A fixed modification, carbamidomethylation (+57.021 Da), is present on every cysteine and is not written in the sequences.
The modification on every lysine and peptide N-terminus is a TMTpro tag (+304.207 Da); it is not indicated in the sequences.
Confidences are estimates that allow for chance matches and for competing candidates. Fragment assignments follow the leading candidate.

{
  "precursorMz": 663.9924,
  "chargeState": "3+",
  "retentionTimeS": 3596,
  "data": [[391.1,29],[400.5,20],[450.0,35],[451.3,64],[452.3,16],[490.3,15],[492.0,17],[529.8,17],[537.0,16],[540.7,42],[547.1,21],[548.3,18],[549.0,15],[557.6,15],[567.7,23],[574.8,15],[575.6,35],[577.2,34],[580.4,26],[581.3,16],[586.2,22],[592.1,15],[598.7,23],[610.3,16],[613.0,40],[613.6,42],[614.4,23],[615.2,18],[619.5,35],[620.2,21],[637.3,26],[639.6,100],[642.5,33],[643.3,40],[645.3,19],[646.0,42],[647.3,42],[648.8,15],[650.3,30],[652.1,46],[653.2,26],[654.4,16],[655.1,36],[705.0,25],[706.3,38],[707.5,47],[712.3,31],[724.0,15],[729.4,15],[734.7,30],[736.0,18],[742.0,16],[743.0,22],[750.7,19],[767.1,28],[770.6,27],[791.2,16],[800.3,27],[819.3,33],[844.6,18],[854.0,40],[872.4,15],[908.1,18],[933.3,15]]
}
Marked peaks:
m/z 391.1: y(3)
m/z 490.3: y(4)
m/z 577.2: y(5)
m/z 586.2: b(7)^2+
m/z 639.6: y(11)^2+
m/z 643.3: b(8)^2+
m/z 706.3: y(6)
m/z 707.5: b(9)^2+
m/z 729.4: b(4)-H3PO4
m/z 800.3: b(11)^2+ or b(5)-H3PO4
m/z 819.3: y(7)
Candidate sequences:
1. LS(+79.97)QNACILESVSER | 0.99
Molecular formula: C73[13C]7H138N21[15N]2O31PS
Monoisotopic mass: 1988.9563 Da
Error: -0.5 ppm
Share of listed intensity explained: 23%
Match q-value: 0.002
From protein: STE20-like serine/threonine-protein kinase (Slk, O54988)
Taxon: Mus musculus
Termini: one end was not made by the enzyme

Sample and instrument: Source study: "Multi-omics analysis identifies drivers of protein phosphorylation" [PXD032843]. This one is from Mus musculus. Sample conditions: strain: Collaborative Cross strains (mixed in multiplex); material: kidney; treatment: fasted 6 hours; extract: Fe-NTA phosphopeptide enrichment; multiplexed samples: male and female mice of 58 Collaborative Cross strains plus pooled reference. Proteins were subjected to digestion with Lys-C. Ion dissociation was performed by CID. MS2 resolution: low (0.5 m/z tolerance).